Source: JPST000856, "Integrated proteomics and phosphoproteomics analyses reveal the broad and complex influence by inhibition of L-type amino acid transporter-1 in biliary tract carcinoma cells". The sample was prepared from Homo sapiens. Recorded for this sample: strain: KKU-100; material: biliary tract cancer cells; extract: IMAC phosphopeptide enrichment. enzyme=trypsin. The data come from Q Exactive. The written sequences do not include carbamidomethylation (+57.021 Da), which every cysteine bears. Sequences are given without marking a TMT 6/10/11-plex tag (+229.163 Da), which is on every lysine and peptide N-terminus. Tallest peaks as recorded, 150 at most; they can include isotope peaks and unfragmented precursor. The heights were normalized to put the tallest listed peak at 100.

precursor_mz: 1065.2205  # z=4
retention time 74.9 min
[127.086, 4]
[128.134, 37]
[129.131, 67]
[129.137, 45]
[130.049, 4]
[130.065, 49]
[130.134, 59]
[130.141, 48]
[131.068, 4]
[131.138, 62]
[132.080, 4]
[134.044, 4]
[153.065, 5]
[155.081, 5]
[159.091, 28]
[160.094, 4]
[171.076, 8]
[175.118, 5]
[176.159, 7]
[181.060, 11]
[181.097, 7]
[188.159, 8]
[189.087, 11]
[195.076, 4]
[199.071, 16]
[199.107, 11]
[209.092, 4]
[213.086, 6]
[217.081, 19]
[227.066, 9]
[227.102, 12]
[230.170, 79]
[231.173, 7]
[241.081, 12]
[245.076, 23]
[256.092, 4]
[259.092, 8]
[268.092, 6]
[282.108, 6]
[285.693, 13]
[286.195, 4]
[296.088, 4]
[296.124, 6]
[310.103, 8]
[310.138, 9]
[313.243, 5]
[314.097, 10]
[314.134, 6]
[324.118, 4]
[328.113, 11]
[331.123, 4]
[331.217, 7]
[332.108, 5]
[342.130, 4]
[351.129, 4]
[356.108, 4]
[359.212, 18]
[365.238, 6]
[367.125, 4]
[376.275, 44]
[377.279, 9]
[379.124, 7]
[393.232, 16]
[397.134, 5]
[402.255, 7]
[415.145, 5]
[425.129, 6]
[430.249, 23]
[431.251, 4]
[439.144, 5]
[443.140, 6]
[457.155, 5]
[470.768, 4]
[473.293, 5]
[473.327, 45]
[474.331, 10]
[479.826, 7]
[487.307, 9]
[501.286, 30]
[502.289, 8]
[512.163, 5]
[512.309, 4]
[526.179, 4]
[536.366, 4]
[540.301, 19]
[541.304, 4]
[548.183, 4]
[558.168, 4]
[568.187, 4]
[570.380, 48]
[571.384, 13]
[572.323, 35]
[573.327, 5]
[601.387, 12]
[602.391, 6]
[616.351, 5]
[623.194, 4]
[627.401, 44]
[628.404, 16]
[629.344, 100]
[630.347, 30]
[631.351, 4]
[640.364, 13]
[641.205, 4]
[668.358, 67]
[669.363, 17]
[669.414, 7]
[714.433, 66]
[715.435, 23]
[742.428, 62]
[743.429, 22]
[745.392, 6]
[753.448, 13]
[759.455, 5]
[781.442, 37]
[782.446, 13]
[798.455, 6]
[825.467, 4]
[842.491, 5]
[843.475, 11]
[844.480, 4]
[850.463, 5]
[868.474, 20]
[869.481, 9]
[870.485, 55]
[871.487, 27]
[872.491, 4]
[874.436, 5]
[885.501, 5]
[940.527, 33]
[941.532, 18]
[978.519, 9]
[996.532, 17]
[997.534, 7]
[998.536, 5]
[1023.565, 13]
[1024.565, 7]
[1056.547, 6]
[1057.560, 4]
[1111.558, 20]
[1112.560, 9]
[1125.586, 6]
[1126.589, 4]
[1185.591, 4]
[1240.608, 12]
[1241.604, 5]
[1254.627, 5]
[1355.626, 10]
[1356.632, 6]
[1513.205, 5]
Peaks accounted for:
- 376.275: y1 +K
- 473.327: y2 +P
- 570.380: y3 +P
- 285.693: y3++
- 627.401: y4 +G
- 714.433: y5 +S
- 843.475: y6 +E
- 940.527: y7 +P
- 470.768: y7++
- 359.212: b1 +E
- 430.249: b2 +A
- 501.286: b3 +A
- 572.323: b4 +A
- 629.344: b5 +G
- 742.428: b6 +I
- 870.485: b7 +Q
- 825.467: y6-H2O
- 1023.565: y8-H3PO4
- 1125.586: b9-H3PO4
- 1254.627: b10-H3PO4
- 331.217: a1
- 402.255: a2
- 473.293: a3
- 842.491: a7
- 127.086: internal GP-CO
- 155.081: internal GP
- 189.087: internal ES-CO
- 199.071: internal ES-H2O
- 199.107: internal PE-CO
- 209.092: internal PE-H2O
- 217.081: internal ES
- 227.066: internal ED-H2O
- 227.102: internal PE
- 241.081: internal EE-H2O
- 245.076: internal ED
- 259.092: internal EE
- 296.124: internal PES-H2O
- 314.134: internal PES
- 487.307: internal EK
- 616.351: internal EEK
- 745.392: internal EEEK
- 159.091: imm W
- 230.170: tag ion
- 128.134: reporter ion
- 129.131: reporter ion
- 129.137: reporter ion
- 130.134: reporter ion
- 130.141: reporter ion
- 131.138: reporter ion
- 160.094: imm W 13C
- 231.173: tag ion 13C
- 286.195: y3++ 13C
- 377.279: y1 13C
- 431.251: b2 13C
- 474.331: y2 13C
- 502.289: b3 13C
- 571.384: y3 13C
- 573.327: b4 13C
- 628.404: y4 13C
- 630.347: b5 13C
- 631.351: b5 13C2
- 715.435: y5 13C
- 743.429: b6 13C
- 844.480: y6 13C
- 871.487: b7 13C
- 872.491: b7 13C2
- 941.532: y7 13C
- 1024.565: y8-H3PO4 13C
- 1126.589: b9-H3PO4 13C
Interpretation: EAAAGIQWS[Phospho]EEET[Phospho]EDEEEEKEVT[Phospho]PESGPPK
ID confidence: 0.80
Not ruled out: -
Observed mass: 4256.853 Da